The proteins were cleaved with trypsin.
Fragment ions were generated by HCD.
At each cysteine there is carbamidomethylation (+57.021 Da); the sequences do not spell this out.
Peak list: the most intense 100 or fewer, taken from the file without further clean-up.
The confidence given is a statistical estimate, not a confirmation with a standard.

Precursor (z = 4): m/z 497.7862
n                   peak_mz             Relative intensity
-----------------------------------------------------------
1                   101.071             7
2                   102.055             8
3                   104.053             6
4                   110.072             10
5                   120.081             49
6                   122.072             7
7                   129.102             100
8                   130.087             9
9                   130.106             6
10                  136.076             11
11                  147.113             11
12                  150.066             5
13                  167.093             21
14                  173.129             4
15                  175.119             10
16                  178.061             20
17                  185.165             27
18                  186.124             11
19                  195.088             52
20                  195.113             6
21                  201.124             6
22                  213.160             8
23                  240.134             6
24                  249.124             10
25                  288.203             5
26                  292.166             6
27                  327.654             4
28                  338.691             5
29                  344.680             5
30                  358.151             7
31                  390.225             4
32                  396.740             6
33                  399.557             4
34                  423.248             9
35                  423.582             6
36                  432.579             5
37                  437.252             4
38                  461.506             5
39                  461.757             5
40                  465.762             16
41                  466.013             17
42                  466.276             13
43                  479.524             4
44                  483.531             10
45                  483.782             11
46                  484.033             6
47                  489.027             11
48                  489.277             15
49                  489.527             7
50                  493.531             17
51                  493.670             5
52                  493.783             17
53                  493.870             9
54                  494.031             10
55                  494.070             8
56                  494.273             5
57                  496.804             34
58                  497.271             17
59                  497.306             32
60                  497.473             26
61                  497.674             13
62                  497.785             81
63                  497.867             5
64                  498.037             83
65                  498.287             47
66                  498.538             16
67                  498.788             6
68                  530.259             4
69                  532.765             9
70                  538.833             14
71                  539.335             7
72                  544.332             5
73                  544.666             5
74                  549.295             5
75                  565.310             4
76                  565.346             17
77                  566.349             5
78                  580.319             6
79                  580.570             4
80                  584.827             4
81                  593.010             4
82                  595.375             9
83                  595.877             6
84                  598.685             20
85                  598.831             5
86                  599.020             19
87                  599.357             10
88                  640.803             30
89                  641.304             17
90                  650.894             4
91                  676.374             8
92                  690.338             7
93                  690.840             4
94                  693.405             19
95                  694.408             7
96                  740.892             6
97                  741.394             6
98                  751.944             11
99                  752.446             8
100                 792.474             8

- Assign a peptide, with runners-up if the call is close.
  GHYKGQQIGKVVQVYRK (almost certain, 99%)

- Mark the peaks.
    147.113 y1
  466.276 y3
  565.346 y4
  693.405 y5
  792.474 y6
  396.740 y6++
  538.833 y9++
  595.375 y10++
  751.944 y13++
  544.332 y14+++
  598.685 y15+++
  483.531 y16++++
  195.088 b2
  358.151 b3
  549.295 b10++
  598.831 b11++
  399.557 b11+++
  432.579 b12+++
  129.102 y1-H2O
  130.087 y1-NH3
  676.374 y5-NH3
  338.691 y5-NH3++
  650.894 y11-NH3++
  327.654 b6-NH3++
  167.093 a2
  493.531 precursor-NH3++++
  497.785 precursor++++
  101.071 Q immonium
  110.072 H immonium
  136.076 Y immonium
  130.106 y1-H2O isotope
  483.782 y16++++ isotope
  484.033 y16++++ 2nd isotope
  493.783 precursor-NH3++++ isotope
  494.031 precursor-NH3++++ 2nd isotope
  498.037 precursor++++ isotope
  498.287 precursor++++ 2nd isotope
  498.538 precursor++++ 3rd isotope
  539.335 y9++ isotope
  544.666 y14+++ isotope
  566.349 y4 isotope
  595.877 y10++ isotope
  599.020 y15+++ isotope
  599.357 y15+++ 2nd isotope
  694.408 y5 isotope
  752.446 y13++ isotope